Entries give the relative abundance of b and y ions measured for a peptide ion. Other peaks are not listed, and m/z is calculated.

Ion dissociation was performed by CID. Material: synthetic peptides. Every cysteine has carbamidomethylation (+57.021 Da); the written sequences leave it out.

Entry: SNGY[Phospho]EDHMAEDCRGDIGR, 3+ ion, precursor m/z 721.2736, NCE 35
259.104   10 (b3)
345.224   100 (y3)
417.206   270 (y7++)
442.135   10 (b7++)
460.251   10 (y4)
474.719   40 (y8++)
502.133   20 (b4)
517.273   20 (y5)
539.241   30 (y9++)
543.173   999 (b9++)
574.759   80 (y10++)
640.280   80 (y11++)
665.208   10 (b11++)
708.809   60 (y12++)
746.203   10 (b6)
766.322   50 (y13++)
823.274   10 (b13++)
830.844   30 (y14++)
883.262   30 (b7)
909.298   110 (b15++)
948.432   10 (y8)
952.359   30 (y15++)
980.869   100 (y16++)
994.351   30 (b17++)
1014.302   20 (b8)
1214.382   10 (b10)
1329.409   50 (b11)

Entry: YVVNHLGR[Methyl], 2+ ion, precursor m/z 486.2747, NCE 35
189.135   40 (y1)
246.156   130 (y2)
248.653   70 (y4++)
263.139   430 (b2)
305.675   120 (y5++)
355.209   889 (y6++)
359.240   220 (y3)
362.207   80 (b3)
392.211   20 (b7++)
404.743   210 (y7++)
476.250   20 (b4)
496.299   300 (y4)
610.342   569 (y5)
613.309   100 (b5)
709.410   999 (y6)
726.393   90 (b6)
783.415   40 (b7)
808.479   20 (y7)

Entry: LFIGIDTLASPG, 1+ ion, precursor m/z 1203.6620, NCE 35
544.349   21 (b5)
659.376   53 (b6)
760.424   126 (b7)
830.425   21 (y9)
873.508   231 (b8)
943.509   32 (y10)
944.545   347 (b9)
1031.577   999 (b10)
1128.630   21 (b11)

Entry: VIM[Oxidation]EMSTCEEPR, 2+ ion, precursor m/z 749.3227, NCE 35
272.172   300 (y2)
360.195   110 (b3)
401.214   140 (y3)
489.238   180 (b4)
530.257   160 (y4)
620.278   400 (b5)
643.247   999 (y10++)
690.288   300 (y5)
699.789   80 (y11++)
707.310   180 (b6)
791.335   360 (y6)
808.358   50 (b7)
878.367   809 (y7)
968.389   80 (b8)
1009.408   280 (y8)
1097.431   150 (b9)
1138.450   320 (y9)
1226.474   450 (b10)
1285.486   100 (y10)
1323.526   20 (b11)